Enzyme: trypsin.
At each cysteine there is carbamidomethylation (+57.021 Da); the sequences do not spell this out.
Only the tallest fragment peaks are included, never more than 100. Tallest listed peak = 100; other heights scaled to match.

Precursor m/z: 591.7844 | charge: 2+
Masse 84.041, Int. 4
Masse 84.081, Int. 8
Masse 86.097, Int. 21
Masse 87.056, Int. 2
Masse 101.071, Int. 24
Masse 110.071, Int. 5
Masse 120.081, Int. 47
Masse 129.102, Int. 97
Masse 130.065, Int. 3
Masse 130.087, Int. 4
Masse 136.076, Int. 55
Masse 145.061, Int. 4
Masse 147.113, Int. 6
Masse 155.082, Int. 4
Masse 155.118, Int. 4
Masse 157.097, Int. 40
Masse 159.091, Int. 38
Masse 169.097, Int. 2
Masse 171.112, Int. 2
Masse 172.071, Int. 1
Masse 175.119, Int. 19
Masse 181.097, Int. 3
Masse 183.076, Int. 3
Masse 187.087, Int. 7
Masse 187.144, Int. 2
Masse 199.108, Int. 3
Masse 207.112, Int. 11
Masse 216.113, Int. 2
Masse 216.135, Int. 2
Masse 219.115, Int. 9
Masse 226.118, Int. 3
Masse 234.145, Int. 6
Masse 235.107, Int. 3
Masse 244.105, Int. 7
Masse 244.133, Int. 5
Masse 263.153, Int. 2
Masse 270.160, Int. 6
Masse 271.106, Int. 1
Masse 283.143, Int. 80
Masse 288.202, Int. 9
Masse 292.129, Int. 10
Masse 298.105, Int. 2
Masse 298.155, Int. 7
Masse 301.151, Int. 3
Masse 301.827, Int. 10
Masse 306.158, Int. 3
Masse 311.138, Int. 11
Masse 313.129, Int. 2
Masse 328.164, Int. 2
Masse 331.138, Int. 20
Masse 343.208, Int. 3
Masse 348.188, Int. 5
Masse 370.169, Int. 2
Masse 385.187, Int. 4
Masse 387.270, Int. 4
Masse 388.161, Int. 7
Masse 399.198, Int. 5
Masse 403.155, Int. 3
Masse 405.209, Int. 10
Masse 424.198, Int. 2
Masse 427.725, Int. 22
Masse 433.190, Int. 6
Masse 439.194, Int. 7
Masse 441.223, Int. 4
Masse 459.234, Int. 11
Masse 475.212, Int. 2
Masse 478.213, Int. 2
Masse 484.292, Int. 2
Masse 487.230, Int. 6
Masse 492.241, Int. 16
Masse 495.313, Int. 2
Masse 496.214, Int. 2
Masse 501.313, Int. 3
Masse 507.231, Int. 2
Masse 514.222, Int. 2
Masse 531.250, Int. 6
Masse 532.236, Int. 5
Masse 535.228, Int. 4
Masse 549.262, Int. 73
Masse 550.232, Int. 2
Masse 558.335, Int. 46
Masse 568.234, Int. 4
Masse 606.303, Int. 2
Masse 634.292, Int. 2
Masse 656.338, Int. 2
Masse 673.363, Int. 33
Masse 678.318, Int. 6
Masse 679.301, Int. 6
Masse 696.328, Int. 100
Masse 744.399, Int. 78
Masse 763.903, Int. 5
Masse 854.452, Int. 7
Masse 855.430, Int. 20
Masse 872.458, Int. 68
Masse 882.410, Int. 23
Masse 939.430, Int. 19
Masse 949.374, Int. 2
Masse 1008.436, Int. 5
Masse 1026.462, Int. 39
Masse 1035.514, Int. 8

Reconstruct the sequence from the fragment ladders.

Precursor m/z = 591.7844, charge = 2+, neutral mass = 1181.554 Da.

y ions, from the C-terminus, starting at water plus a proton (19.018):
y1 147.113: +128.095 = K
y2 234.145: +87.032 = S
y3 348.188: +114.043 = N
y4 405.209: +57.021 = G
y5 492.241: +87.032 = S
y6 549.262: +57.021 = G
y7 696.328: +147.066 = F
y8 882.410: +186.082 = W
y9 939.430: +57.020 = G
y10 1026.462: +87.032 = S
Last y ion to MH+: 156.10 = a gap that fits R, or G + V (order open)

From a start of one proton (1.007), the b ions read from the N-terminal end:
b? 157.097: +156.090 = a gap that fits R, or G + V (order open)
b? 301.151: +144.054 = a gap that fits G + S (order open)
b? 487.230: +186.079 = W
b? 634.292: +147.062 = F

Result: {156.090}SGWFGSGNSK, incomplete where a mass is shown.

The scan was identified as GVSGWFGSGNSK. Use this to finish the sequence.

The gap of 156.090 is GV, calculated 156.090.
Whole peptide: calculated 1181.547 Da, measured 1181.554.

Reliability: good, 90%
Fragment ions: 147.113 is y1, 234.145 is y2, 348.188 is y3, 405.209 is y4, 492.241 is y5, 549.262 is y6, 696.328 is y7, 882.410 is y8, 939.430 is y9, 1026.462 is y10, 157.097 is b2, 301.151 is b4, 487.230 is b5, 634.292 is b6, 130.087 is y1-NH3, 475.212 is y5-NH3, 531.250 is y6-H2O, 532.236 is y6-NH3, 678.318 is y7-H2O, 679.301 is y7-NH3, 226.118 is b3-H2O, 283.143 is b4-H2O, 129.102 is a2, 216.135 is a3, 459.234 is a5, 606.303 is a6, 145.061 is int. SG, 172.071 is int. GN, 216.113 is int. GW-CO, 244.105 is int. GW, 292.129 is int. FGS, 313.129 is int. SGW-H2O, 331.138 is int. SGW, 84.081 is immonium K-NH3, 87.056 is immonium N, 120.081 is immonium F, 159.091 is immonium W